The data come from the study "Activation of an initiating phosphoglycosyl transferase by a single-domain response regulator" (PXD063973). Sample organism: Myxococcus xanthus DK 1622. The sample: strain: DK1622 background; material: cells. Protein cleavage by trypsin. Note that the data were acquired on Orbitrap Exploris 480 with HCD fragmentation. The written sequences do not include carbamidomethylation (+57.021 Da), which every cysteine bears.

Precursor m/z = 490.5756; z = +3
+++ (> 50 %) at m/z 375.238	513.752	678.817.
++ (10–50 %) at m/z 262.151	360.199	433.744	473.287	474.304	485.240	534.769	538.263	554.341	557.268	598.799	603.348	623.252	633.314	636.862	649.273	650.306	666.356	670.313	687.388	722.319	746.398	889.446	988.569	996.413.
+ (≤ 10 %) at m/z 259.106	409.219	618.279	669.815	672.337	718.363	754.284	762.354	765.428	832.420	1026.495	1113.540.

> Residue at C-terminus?
Arginine, symbol R.

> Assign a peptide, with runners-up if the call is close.
LGWSHGNDEVISR - 99%

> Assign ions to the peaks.
262.151 is y2; 375.238 is y3; 474.304 is y4; 513.752 is y9^2; 557.268 is y10^2; 603.348 is y5; 650.306 is y11^2; 669.815 is y12-18^2; 670.313 is y12-17^2; 678.817 is y12^2; 718.363 is y6; 832.420 is y7; 889.446 is y8; 996.413 is b9; 1026.495 is y9; 1113.540 is y10

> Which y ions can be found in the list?
y2, y3, y4, y5, y6, y7, y8, y9, y10, y11 and y12.